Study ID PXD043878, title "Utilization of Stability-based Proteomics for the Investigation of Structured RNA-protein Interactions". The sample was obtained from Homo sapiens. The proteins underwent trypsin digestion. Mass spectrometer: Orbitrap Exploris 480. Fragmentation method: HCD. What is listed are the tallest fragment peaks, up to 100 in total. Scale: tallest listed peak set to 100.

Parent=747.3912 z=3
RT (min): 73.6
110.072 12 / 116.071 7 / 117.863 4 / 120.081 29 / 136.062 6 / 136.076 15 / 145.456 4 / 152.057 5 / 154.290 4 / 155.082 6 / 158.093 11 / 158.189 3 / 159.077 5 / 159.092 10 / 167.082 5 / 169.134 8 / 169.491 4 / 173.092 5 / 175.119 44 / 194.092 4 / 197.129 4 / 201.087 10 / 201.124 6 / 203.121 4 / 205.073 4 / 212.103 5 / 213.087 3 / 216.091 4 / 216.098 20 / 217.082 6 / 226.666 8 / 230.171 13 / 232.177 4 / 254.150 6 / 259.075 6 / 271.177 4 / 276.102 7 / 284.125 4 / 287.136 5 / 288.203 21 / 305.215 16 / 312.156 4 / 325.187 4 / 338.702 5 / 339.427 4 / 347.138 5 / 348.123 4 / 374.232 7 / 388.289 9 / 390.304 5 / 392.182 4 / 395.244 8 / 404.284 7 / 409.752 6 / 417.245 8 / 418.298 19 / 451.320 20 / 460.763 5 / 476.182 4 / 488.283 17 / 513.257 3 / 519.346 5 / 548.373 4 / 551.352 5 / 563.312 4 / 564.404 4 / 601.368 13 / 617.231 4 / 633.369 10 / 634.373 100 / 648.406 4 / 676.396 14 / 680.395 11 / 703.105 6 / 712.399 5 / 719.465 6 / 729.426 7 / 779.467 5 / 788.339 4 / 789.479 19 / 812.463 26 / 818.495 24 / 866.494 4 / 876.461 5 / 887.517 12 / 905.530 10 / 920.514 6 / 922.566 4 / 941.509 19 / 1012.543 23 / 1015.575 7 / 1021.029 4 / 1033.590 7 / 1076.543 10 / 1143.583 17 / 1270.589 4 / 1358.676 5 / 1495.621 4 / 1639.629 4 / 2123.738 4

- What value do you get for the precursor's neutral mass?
  Evaluating 3 × (m/z − 1.00728) gives 2239.152 Da.

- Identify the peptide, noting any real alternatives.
  (+304.21)-LTDLASQMAEM(+15.99)QLAELR (near certain, 99%)

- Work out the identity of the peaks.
  158.093 [y1-NH3]; 175.119 [y1]; 271.177 [y2-NH3]; 287.136 [int(ASQ)]; 288.203 [y2]; 305.215 [whole tag]; 347.138 [int(SQM)]; 348.123 [int(AEM(+15.99))]; 390.304 [a1]; 417.245 [y3]; 418.298 [b1]; 476.182 [int(AEM(+15.99)Q)]; 488.283 [y4]; 519.346 [b2]; 601.368 [y5]; 634.373 [b3]; 712.399 [y6-NH3]; 729.426 [y6]; 812.463 [y7-CH4SO]; 818.495 [b5]; 876.461 [y7]; 887.517 [b6-H2O]; 905.530 [b6]; 941.509 [y8-CH4SO]; 1012.543 [y9-CH4SO]; 1015.575 [b7-H2O]; 1033.590 [b7]; 1076.543 [y9]; 1143.583 [y10-CH4SO]; 1358.676 [y12-CH4SO]

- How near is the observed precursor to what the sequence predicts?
  Referenced to the computed m/z of 747.3910, the error is +0.2 ppm.

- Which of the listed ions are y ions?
  y1, y2, y3, y4, y5, y6, y7 and y9.